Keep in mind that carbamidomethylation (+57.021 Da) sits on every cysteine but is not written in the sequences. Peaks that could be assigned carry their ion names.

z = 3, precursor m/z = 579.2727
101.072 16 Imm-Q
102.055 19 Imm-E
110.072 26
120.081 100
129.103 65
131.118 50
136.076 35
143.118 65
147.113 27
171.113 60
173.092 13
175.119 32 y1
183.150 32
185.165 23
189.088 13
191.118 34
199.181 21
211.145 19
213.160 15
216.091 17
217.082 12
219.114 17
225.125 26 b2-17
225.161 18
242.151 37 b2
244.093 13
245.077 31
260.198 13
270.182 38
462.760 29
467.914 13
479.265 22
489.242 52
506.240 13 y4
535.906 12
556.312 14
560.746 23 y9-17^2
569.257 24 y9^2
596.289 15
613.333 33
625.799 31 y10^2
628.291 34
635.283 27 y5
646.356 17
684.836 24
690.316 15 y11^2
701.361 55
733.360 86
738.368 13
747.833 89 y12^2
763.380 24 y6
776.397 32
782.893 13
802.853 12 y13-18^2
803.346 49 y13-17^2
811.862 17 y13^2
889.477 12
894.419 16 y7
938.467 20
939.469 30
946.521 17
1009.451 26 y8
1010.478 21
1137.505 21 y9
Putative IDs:
  LQDEIQN[+0.9840]MKEEMAR (prob. 98%)
Calculated mass: 1734.7917 Da | Backbone bonds with an ion: 11 of 13 | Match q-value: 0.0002 | Protein's organism: Mus musculus | Residues the ladder does not order: E11-A13

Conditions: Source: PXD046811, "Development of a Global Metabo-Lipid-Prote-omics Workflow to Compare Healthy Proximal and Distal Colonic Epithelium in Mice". In terms of species, the sample is from Mus musculus. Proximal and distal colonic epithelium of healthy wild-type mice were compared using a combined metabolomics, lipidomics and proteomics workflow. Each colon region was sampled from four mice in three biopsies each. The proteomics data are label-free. Recorded for this sample: genotype: wild type; health: healthy. Proteolytic enzyme: trypsin. MS instrument: Q Exactive HF-X | fragmentation: HCD.